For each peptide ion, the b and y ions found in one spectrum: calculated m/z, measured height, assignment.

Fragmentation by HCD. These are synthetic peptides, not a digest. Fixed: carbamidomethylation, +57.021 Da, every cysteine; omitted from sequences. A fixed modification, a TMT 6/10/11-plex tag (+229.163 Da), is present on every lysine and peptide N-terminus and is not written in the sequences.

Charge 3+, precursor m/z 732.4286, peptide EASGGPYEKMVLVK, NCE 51
359.213 949 = b1 | 376.276 599 = y1 |
430.250 440 = b2 | 475.344 310 = y2 |
517.282 430 = b3 | 574.303 519 = b4 |
588.428 230 = y3 | 631.325 999 = b5 |
687.497 150 = y4 | 689.374 240 = b9++ |
728.378 130 = b6 | 754.895 80 = b10++ |
891.441 270 = b7 | 1020.484 370 = b8

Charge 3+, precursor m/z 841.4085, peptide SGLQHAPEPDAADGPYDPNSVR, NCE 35
175.119 80 = y1 | 274.187 20 = y2 |
317.202 20 = b1 | 361.219 20 = y3 |
374.224 50 = b2 | 376.716 310 = b5++ |
412.235 150 = b6++ | 460.761 20 = b7++ |
487.308 180 = b3 | 525.282 70 = b8++ |
572.315 999 = y5 | 615.366 689 = b4 |
631.322 50 = b10++ | 666.841 20 = b11++ |
687.342 30 = y6 | 702.359 10 = b12++ |
737.334 20 = y14++ | 752.425 290 = b5 |
759.873 20 = b13++ | 788.384 20 = b14++ |
823.462 230 = b6 | 850.405 20 = y7 |
947.458 70 = y8 | 1004.480 330 = y9 |
1049.558 50 = b8 | 1119.506 70 = y10 |
1190.544 60 = y11 | 1261.581 70 = y12 |
1376.608 20 = y13 | 1473.661 90 = y14 |
1699.756 40 = y16

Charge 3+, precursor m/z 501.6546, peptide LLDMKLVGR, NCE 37
175.119 280 = y1 | 232.140 50 = y2 |
331.209 50 = y3 | 343.254 160 = b1 |
401.279 30 = y5++ | 444.293 50 = y4 |
456.338 80 = b2 | 466.799 999 = y6++ |
524.313 100 = y7++ | 530.335 549 = b5++ |
571.365 609 = b3 | 580.855 230 = y8++ |
586.878 430 = b6++ | 636.412 200 = b7++ |
664.922 260 = b8++ | 702.406 30 = b4 |
932.591 20 = y6 | 1047.618 20 = y7 |
1160.702 30 = y8

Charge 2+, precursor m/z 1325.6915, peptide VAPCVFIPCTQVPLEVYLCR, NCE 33
175.119 70 = y1 | 329.239 549 = b1 |
335.150 30 = y2 | 400.276 999 = b2 |
448.234 30 = y3 | 497.328 30 = b3 |
611.297 80 = y4 | 657.359 130 = b4 |
710.365 120 = y5 | 756.428 230 = b5 |
839.408 20 = y6 | 903.496 549 = b6 |
1016.580 619 = b7 | 1049.545 240 = y8 |
1148.613 30 = y9 | 1273.663 20 = b9 |
1276.672 30 = y10 | 1601.838 30 = b12 |
1634.803 300 = y13 | 1747.887 20 = y14

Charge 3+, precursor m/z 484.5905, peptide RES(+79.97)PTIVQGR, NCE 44
175.119 989 = y1 | 193.639 769 = b1++ |
232.140 260 = y2 | 258.161 400 = b2++ |
341.660 50 = b3++ | 360.199 559 = y3 |
386.271 100 = b1 | 459.267 999 = y4 |
515.314 50 = b2 | 572.352 500 = y5 |
673.399 290 = y6 | 770.452 430 = y7

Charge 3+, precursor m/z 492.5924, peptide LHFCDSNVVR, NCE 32
175.119 210 = y1 | 240.660 290 = b2++ |
274.187 90 = y2 | 314.194 90 = b3++ |
343.254 310 = b1 | 373.256 40 = y3 |
394.210 70 = b4++ | 451.723 230 = b5++ |
480.313 999 = b2 | 487.299 90 = y4 |
495.239 70 = b6++ | 552.261 160 = b7++ |
574.331 430 = y5 | 601.795 50 = b8++ |
627.382 140 = b3 | 689.358 549 = y6 |
849.388 689 = y7 | 996.457 150 = y8

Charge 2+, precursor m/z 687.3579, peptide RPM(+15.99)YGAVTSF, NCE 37
166.086 999 = y1 | 253.118 939 = y2 |
354.166 130 = y3 | 386.271 400 = b1 |
425.726 120 = b5++ | 453.234 20 = y4 |
461.244 559 = b6++ | 510.779 380 = b7++ |
561.302 260 = b8++ | 604.818 80 = b9++ |
630.359 20 = b3 | 850.444 50 = b5 |
921.481 350 = b6 | 1020.550 170 = b7 |
1121.598 50 = b8

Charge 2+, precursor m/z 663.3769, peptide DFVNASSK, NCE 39
345.197 999 = b1 | 376.276 330 = y1 |
463.308 240 = y2 | 491.282 40 = y7++ |
492.266 689 = b2 | 550.340 370 = y3 |
591.334 410 = b3 | 621.377 280 = y4 |
705.377 420 = b4 | 735.420 460 = y5 |
776.414 280 = b5 | 834.488 170 = y6 |
863.446 140 = b6 | 950.478 50 = b7 |
981.557 190 = y7

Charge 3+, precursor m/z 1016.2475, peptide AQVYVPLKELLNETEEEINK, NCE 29
301.207 350 = b1 | 302.205 20 = y3++ |
376.276 420 = y1 | 429.266 410 = b2 |
490.319 450 = y2 | 528.334 370 = b3 |
603.403 330 = y3 | 679.434 270 = b8++ |
691.398 460 = b4 | 732.445 240 = y4 |
743.955 629 = b9++ | 790.466 829 = b5 |
800.497 659 = b10++ | 857.039 769 = b11++ |
861.488 290 = y5 | 914.061 450 = b12++ |
978.582 739 = b13++ | 990.531 220 = y6 |
1000.603 120 = b7 | 1024.070 100 = y13++ |
1029.106 260 = b14++ | 1091.578 450 = y7 |
1093.627 360 = b15++ | 1129.138 999 = y15++ |
1158.149 340 = b16++ | 1178.672 220 = y16++ |
1220.621 240 = y8 | 1222.670 460 = b17++ |
1260.204 370 = y17++ | 1279.212 290 = b18++ |
1309.738 310 = y18++ | 1334.664 559 = y9 |
1336.233 210 = b19++ | 1373.768 230 = y19++ |
1447.748 370 = y10 | 1486.903 40 = b9 |
1560.832 180 = y11 | 1599.987 30 = b10 |
1689.874 120 = y12